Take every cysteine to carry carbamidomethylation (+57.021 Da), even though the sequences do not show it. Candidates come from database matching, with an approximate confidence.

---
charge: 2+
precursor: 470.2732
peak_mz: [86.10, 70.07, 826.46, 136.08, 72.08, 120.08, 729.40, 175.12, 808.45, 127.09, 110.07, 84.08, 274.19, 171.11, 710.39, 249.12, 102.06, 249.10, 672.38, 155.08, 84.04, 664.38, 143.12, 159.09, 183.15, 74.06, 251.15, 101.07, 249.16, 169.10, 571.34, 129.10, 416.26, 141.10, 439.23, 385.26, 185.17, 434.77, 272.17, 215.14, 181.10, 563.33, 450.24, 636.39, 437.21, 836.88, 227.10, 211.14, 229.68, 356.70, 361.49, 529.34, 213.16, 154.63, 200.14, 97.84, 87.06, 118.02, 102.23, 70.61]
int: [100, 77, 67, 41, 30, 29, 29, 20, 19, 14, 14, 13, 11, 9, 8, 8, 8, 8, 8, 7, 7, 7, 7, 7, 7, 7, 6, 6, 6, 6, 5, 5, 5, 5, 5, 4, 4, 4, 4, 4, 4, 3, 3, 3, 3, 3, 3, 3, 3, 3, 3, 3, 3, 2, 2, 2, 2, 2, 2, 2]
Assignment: IPGTWIPR
ID confidence: 50%
Alternatives: LPGTWIPR, 50%
The sequence fits with Ile and with Leu.
Peaks accounted for (first sequence): 86.10 -> imm(L/I) | 70.07 -> imm(P) | 826.46 -> y7 | 729.40 -> y6 | 175.12 -> y1 | 808.45 -> y7-H2O | 127.09 -> internal PG-CO | 672.38 -> y5 | 155.08 -> internal PG | 159.09 -> imm(W) | 183.15 -> a2 | 74.06 -> imm(T) | 571.34 -> y4 | 385.26 -> y3 | 272.17 -> y2 | 211.14 -> b2

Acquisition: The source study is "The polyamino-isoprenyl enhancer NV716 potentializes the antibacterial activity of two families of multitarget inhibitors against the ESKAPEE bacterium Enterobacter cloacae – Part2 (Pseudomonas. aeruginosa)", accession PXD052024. The sample material stems from Pseudomonas aeruginosa BWHPSA046. For digestion, trypsin was used. Instrument of acquisition: Q Exactive Plus. Fragment m/z values are singly charged equivalents where a charge could be assigned, and as recorded otherwise.